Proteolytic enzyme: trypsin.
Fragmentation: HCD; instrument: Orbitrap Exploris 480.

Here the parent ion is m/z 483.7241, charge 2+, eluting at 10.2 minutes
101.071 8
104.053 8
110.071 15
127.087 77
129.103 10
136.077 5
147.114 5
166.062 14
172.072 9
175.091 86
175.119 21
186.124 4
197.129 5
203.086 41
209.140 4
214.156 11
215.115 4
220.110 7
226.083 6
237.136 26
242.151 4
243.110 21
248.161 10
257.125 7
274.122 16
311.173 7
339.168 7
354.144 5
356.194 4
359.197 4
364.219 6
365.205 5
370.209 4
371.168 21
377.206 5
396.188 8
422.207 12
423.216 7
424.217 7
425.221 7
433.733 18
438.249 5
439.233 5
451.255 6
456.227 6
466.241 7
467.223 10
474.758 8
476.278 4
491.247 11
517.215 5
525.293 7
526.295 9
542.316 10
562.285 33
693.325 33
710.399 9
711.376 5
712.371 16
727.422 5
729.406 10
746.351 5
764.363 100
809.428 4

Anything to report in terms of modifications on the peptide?
The answer is no.

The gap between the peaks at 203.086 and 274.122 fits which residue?
The step is 71.036; alanine (A) has residue mass 71.037 and matches it.

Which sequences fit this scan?
1. AMAMANETK 99%

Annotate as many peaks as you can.
y1	147.114
y2	248.161
y3	377.206
y4	491.247
y5	562.285
y6	693.325
y7	764.363
b2	203.086
b3	274.122
y1-H2O	129.103
y3-H2O	359.197
y7-H2O	746.351
a2	175.091
immonium M	104.053